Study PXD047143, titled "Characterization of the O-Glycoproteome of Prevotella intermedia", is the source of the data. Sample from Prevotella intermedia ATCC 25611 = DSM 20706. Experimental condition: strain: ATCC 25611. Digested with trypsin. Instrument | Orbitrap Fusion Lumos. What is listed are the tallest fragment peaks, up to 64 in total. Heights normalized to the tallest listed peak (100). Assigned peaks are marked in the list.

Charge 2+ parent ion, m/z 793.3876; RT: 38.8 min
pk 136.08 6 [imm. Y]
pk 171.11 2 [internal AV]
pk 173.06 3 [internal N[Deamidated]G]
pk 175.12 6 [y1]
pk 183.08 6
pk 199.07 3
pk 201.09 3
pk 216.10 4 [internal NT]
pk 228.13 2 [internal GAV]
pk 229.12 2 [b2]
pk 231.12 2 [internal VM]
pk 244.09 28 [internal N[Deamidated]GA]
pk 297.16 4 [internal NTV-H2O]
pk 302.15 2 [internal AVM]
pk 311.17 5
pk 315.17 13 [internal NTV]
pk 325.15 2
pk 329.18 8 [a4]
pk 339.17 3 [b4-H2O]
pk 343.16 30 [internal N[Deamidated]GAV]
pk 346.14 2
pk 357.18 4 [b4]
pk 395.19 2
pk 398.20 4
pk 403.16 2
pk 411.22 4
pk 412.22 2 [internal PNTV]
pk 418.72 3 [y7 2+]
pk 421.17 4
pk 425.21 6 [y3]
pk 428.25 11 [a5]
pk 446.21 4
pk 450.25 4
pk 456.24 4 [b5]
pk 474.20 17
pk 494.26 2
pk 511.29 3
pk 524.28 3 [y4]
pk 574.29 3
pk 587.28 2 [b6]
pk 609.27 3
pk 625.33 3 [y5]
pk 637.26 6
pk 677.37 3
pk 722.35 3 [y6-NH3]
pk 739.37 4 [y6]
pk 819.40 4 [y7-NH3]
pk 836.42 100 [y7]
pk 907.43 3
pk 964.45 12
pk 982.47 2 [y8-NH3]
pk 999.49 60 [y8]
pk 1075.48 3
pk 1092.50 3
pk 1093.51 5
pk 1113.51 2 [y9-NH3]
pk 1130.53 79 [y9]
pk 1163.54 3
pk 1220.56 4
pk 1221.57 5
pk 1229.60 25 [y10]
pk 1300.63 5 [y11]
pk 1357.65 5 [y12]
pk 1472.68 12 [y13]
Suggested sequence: IN[Deamidated]GAVMYPNTVSYR (99%)
Calculated monoisotopic mass: 1584.7606 Da
Mass error: +0.0 ppm
Share of listed intensity explained: 79%
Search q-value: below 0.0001
Measured neutral mass: 1584.761 Da